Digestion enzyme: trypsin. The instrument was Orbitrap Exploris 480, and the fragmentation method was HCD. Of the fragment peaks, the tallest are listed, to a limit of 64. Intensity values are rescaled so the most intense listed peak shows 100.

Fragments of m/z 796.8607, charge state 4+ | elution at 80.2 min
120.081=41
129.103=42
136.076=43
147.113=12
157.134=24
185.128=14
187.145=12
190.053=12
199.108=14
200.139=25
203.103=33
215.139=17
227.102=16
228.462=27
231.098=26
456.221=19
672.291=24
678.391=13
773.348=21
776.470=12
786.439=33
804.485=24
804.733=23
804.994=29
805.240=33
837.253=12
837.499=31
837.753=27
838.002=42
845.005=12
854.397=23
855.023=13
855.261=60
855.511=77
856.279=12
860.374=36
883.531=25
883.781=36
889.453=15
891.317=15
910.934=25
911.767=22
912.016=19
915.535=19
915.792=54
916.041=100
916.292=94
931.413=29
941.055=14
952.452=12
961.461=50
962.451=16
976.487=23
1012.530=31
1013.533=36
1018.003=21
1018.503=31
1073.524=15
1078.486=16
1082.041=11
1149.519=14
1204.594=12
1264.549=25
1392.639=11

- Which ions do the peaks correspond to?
  147.113 (y1+) | 456.221 (y4+) | 672.291 (y6+) | 773.348 (y7+) | 860.374 (y8+) | 931.413 (y9+) | 1078.486 (y10+) | 1149.519 (y11+) | 1264.549 (y12+) | 1392.639 (y13+) | 854.397 (y16++) | 910.934 (y17++) | 961.461 (y18++) | 1018.003 (y19++) | 1082.041 (y20++) | 231.098 (b2+) | 129.103 (y1-H2O+) | 952.452 (y18-H2O++) | 1073.524 (y20-NH3++) | 203.103 (a2+) | 120.081 (immonium F) | 1018.503 (y19++ iso1)

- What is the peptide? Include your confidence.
  TEDNQSSEMQLTIDSLKDAFASTSEGHDK
Match probability: 0.99

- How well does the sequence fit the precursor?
  -0.4 ppm, based on a calculated m/z of 796.8610.

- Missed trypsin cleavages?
  No cut occurred after K17, so the count is 1.

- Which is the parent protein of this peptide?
  Soluble lamin-associated protein of 75 kDa (FAM169A, Q9Y6X4), residues 293 to 321.

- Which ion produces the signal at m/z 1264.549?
  The ion y12+ gives the peak at m/z 1264.549; it corresponds to the last 12 residues (DAFASTSEGHDK), charge 1+.